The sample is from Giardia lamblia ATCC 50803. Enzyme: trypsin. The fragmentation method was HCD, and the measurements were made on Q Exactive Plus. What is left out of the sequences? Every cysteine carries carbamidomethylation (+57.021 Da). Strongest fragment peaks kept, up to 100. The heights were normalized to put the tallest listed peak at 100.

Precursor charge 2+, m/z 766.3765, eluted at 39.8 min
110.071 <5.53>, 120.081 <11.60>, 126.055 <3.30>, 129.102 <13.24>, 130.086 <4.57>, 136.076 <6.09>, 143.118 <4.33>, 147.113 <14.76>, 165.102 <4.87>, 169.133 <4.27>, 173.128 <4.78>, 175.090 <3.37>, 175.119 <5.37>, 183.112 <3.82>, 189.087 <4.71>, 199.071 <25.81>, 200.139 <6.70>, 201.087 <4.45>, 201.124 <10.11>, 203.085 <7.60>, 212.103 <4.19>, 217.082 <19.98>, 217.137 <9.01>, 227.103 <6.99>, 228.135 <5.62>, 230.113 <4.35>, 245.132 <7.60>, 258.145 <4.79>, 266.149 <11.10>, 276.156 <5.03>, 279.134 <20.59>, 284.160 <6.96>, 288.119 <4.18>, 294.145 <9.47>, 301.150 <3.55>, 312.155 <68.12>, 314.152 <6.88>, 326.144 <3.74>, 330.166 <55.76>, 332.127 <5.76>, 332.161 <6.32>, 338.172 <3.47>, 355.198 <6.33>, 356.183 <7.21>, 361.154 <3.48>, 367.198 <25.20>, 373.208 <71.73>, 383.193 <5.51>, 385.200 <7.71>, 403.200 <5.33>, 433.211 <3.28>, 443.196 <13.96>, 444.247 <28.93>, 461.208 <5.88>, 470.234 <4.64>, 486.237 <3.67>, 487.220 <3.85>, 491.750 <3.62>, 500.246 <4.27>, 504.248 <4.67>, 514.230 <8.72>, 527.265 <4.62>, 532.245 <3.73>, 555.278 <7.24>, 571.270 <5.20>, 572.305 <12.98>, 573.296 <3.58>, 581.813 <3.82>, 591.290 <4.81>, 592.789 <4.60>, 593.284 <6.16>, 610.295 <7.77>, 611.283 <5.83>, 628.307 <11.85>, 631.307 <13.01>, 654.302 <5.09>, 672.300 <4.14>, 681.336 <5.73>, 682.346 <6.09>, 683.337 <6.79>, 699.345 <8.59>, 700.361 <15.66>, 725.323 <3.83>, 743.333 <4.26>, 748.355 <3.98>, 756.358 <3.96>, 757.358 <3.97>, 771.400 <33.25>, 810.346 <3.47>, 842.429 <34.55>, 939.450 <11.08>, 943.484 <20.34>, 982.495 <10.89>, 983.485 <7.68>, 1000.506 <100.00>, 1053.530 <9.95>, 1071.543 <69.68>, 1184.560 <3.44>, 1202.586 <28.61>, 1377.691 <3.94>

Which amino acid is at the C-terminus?
Lysine, symbol K.

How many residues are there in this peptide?
Residue count: 15.

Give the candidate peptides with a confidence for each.
ESLMAGTAAQQAPEK (very strong, 99%)

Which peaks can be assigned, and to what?
1000.506 [y10] | 373.208 [y3] | 1071.543 [y11] | 312.155 [b3-H2O] | 330.166 [b3] | 842.429 [y8] | 771.400 [y7] | 444.247 [y4] | 1202.586 [y12] | 199.071 [b2-H2O] | 943.484 [y9] | 217.082 [b2] | 700.361 [y6] | 147.113 [y1] | 443.196 [b4-H2O] | 129.102 [y1-H2O] | 572.305 [y5] | 982.495 [y10-H2O] | 201.124 [internal SL] | 1053.530 [y11-H2O] | 217.137 [internal LM-CO] | 514.230 [b5-H2O] | 983.485 [y10-NH3] | 203.085 [internal MA] | 245.132 [internal LM] | 555.278 [y5-NH3] | 356.183 [y3-NH3] | 227.103 [internal PE] | 314.152 [internal SLM-H2O] | 683.337 [y6-NH3] | 355.198 [y3-H2O] | 332.161 [internal SLM] | 593.284 [y12-NH3++] | 682.346 [y6-H2O] | 461.208 [b4] | 403.200 [internal SLMA] | 276.156 [y2] | 258.145 [y2-H2O] | 173.128 [internal SL-CO] | 189.087 [a2] | 504.248 [a5] | 527.265 [y11-H2O++] | 592.789 [y12-H2O++] | 130.086 [y1-NH3] | 230.113 [internal AGT] | 743.333 [b8-H2O] | 212.103 [internal AGT-H2O] | 672.300 [b7-H2O] | 183.112 [internal SL-H2O] | 532.245 [b5] | 491.750 [y10-H2O++] | 301.150 [internal AGTA] | 361.154 [internal MAGT] | 175.090 [internal MA-CO] | 433.211 [a4]